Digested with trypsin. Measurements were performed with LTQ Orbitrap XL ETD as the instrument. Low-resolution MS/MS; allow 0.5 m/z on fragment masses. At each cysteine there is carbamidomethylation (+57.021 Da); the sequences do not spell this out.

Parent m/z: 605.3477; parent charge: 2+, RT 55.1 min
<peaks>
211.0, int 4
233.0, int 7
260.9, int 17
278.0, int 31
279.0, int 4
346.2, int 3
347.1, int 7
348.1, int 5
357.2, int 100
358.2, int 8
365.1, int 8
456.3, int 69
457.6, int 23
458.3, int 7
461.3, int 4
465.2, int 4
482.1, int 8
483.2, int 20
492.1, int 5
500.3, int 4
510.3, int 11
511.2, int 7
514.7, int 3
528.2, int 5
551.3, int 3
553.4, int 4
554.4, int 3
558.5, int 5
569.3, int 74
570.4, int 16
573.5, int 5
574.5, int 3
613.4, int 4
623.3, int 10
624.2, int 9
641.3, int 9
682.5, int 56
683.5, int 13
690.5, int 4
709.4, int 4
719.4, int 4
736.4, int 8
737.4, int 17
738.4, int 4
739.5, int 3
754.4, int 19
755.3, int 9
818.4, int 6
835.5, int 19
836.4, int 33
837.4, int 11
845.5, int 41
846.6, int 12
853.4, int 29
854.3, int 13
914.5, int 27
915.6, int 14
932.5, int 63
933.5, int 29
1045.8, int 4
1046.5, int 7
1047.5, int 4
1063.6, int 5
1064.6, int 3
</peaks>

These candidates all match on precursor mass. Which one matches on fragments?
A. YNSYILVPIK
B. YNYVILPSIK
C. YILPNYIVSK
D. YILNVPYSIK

Answer: A, YNSYILVPIK.

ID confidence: almost certain
Peak identities:
357.2: y3
456.3: y4
569.3: y5
682.5: y6
845.5: y7
932.5: y8
278.0: b2
365.1: b3
528.2: b4
641.3: b5
754.4: b6
853.4: b7
1063.6: b9
551.3: y5-18
914.5: y8-18
347.1: b3-18
510.3: b4-18
623.3: b5-18
736.4: b6-18
737.4: b6-17
835.5: b7-18
836.4: b7-17
500.3: a4
358.2: y3 iso1
570.4: y5 iso1
683.5: y6 iso1
738.4: b6-17 iso1
755.3: b6 iso1
837.4: b7-17 iso1
846.6: y7 iso1
854.3: b7 iso1
915.6: y8-18 iso1
933.5: y8 iso1
1064.6: b9 iso1